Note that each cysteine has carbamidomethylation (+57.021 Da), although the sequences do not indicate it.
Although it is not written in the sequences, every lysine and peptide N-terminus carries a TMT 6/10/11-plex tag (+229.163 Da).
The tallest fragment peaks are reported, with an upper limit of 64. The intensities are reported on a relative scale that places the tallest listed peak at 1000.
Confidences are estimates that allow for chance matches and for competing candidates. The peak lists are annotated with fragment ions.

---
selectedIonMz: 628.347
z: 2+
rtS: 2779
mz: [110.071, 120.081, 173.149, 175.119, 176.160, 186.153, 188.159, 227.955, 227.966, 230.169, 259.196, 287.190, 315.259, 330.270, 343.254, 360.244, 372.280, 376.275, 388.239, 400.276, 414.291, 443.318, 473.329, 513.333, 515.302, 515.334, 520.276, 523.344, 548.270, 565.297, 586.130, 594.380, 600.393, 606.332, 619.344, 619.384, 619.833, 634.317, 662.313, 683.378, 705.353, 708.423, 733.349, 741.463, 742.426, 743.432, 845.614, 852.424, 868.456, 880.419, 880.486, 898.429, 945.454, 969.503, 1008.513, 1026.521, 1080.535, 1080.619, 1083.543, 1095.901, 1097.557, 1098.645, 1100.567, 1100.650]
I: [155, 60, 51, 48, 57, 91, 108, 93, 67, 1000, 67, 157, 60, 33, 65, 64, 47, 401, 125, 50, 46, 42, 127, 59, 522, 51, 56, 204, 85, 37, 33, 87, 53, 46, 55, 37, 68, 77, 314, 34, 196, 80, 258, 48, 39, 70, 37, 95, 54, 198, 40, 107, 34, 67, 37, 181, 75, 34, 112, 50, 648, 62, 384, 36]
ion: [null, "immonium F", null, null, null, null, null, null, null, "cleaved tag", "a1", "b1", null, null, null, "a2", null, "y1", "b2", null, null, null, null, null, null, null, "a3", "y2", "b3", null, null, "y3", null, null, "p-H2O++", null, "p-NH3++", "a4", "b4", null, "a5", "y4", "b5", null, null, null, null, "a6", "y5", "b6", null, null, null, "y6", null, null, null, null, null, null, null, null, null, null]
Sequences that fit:
* GTCNAFK, probability 99%
PTMs: only the fixed ones
Chemical formula: C49[13C]8H92N12[15N]2O15S
Intensity explained: 48%
Protein match: Unconventional myosin ID (Myo31DF, Q23978)
Order not shown by the fragments: none

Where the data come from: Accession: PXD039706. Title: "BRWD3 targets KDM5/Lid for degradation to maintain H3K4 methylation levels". The sample derives from Drosophila melanogaster. Sample conditions: material: embryos; time: 18-24 h after egg laying; extract: anti-HA immunoprecipitation; mixed conditions: BRWD3-HA IP and Oregon-R control IP, 3 replicates each. Cleavage enzyme: trypsin. The mass spectrometer used was Orbitrap Fusion, with HCD as the fragmentation method.